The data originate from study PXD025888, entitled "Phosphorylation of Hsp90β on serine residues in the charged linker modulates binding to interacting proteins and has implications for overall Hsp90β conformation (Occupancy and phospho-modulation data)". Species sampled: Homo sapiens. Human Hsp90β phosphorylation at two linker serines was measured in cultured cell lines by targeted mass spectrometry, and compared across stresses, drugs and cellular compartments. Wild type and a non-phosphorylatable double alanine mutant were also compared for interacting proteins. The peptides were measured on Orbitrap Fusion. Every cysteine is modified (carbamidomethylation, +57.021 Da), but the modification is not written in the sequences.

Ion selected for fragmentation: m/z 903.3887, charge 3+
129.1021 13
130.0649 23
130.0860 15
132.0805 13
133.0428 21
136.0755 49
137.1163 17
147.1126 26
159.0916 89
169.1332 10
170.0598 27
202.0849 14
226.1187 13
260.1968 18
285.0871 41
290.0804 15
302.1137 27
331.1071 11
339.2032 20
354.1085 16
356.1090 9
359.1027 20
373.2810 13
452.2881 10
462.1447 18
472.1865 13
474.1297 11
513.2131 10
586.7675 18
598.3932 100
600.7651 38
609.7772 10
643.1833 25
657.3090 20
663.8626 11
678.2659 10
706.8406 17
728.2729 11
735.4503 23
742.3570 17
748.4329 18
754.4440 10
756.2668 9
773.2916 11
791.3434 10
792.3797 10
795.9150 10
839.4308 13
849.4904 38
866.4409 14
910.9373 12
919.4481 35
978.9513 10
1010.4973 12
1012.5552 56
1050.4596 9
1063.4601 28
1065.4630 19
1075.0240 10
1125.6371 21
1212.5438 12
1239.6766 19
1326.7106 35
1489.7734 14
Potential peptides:
1) WDCES[+79.9663]ICSTYSNLYNHPQLIK, 98%
Modifications: phosphorylation on S5; Chemical formula: C115H171N30O40PS2; Matched intensity: 60%; From protein: Protein LTV1 homolog (LTV1, Q96GA3); Location: 348-368; Neutral mass: 2707.144 Da; Order not shown by the fragments: W1-D2, E4-I6, P17-Q18
Peak labels: 129.1021 is y1-H2O, 130.0860 is y1-NH3, 133.0428 is imm C(cam), 136.0755 is imm Y, 147.1126 is y1, 159.0916 is imm W, 202.0849 is internal SN, 226.1187 is internal PQ, 260.1968 is y2, 290.0804 is internal CE, 302.1137 is b2, 339.2032 is internal PQL, 373.2810 is y3, 452.2881 is internal PQLI, 462.1447 is b3, 598.3932 is y5, 663.8626 is y11++, 735.4503 is y6, 773.2916 is b6-H3PO4, 795.9150 is y13++, 839.4308 is y14++, 849.4904 is y7, 910.9373 is y15-NH3++, 919.4481 is y15++, 1010.4973 is y17-H3PO4++, 1012.5552 is y8, 1075.0240 is y18-H3PO4++, 1125.6371 is y9, 1212.5438 is y20-H3PO4++, 1239.6766 is y10, 1326.7106 is y11, 1489.7734 is y12